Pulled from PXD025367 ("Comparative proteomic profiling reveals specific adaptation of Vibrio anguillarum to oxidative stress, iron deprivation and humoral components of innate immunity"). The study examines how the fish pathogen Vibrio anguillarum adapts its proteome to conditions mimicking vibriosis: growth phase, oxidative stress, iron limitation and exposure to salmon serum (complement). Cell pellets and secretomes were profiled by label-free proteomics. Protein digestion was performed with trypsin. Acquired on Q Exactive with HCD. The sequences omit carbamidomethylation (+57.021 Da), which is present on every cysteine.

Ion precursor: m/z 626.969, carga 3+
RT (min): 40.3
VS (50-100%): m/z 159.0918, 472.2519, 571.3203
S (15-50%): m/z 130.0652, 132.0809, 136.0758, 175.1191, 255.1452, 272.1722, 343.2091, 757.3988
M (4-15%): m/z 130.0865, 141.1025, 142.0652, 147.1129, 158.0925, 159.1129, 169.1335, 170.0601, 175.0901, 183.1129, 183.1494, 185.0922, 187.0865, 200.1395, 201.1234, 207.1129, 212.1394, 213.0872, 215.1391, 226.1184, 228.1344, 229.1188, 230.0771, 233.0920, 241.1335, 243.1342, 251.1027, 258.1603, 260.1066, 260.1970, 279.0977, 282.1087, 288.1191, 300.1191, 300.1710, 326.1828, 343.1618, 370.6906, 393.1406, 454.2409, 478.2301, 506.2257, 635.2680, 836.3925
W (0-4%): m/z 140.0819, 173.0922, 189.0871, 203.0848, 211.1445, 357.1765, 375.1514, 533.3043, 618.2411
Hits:
- YDNLESTADLWVEAPR, probability 0.99
PTMs: none
Molecular formula: C83H123N21O29
Cleavages seen: 10 of 15
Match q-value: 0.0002
Interpreted peaks: 136.0758: immonium Y; 158.0925: y1-NH3; 159.0918: immonium W; 173.0922: internal-TA; 175.1191: y1; 189.0871: internal-ST; 200.1395: internal-NL-CO; 201.1234: internal-DL-CO; 215.1391: internal-LE-CO; 228.1344: internal-NL; 229.1188: internal-DL; 230.0771: internal-DN; 243.1342: internal-LE; 251.1027: a2; 255.1452: y2-NH3; 272.1722: y2; 279.0977: b2; 288.1191: internal-TAD; 300.1710: internal-LW; 326.1828: y3-NH3; 343.1618: internal-DNL; 343.2091: y3; 357.1765: internal-NLE; 370.6906: y6-NH3++; 375.1514: internal-STAD; 393.1406: b3; 454.2409: y4-H2O; 472.2519: y4; 478.2301: a4; 506.2257: b4; 571.3203: y5; 618.2411: b5-NH3; 635.2680: b5; 757.3988: y6